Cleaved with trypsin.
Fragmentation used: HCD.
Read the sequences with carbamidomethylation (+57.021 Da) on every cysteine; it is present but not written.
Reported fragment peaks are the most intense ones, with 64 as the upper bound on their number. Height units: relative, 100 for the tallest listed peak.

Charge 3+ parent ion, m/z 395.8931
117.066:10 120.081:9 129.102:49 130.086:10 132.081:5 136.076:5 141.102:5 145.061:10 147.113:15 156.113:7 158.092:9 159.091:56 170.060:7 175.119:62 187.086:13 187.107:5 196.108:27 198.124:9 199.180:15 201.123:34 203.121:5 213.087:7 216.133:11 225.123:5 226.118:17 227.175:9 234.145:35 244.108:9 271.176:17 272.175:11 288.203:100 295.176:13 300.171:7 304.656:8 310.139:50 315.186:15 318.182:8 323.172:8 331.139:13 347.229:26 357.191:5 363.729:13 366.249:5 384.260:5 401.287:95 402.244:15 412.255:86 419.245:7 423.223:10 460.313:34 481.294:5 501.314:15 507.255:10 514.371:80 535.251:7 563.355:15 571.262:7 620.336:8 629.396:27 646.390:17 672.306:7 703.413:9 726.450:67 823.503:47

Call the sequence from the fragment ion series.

The precursor m/z of 395.8931 at charge 3+ translates to a neutral mass of 1184.657 Da.

From the C-terminus, the y series, with water plus one proton (19.018) as its origin:
y1 175.119: +156.101 = R
y2 288.203: +113.084 = L/I
y3 401.287: +113.084 = L/I
y4 514.371: +113.084 = L/I
y5 629.396: +115.025 = D
y6 726.450: +97.054 = P
y7 823.503: +97.053 = P
What remains between the final y ion and the whole peptide (MH+)? 362.16 = an open gap

So far the sequence reads (362.16 Da)PPDLLLR, with masses in place of the unread parts. Each L may be isoleucine.

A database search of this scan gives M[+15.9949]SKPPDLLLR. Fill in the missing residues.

362.16 Da is M[+15.9949]SK, whose residues add up to 362.162.
The peptide's calculated mass is 1184.659 Da.

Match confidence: 0.99
Identified fragments:
- 158.092: y1-17
- 175.119: y1
- 198.124: int. SK-18
- 199.180: int. LL-28
- 213.087: int. PD
- 216.133: int. SK
- 227.175: int. LL
- 271.176: y2-17
- 288.203: y2
- 310.139: int. PPD
- 363.729: y6(2+)
- 384.260: y3-17
- 401.287: y3
- 412.255: y7(2+)
- 423.223: int. PPDL
- 514.371: y4
- 629.396: y5
- 672.306: b6
- 726.450: y6
- 823.503: y7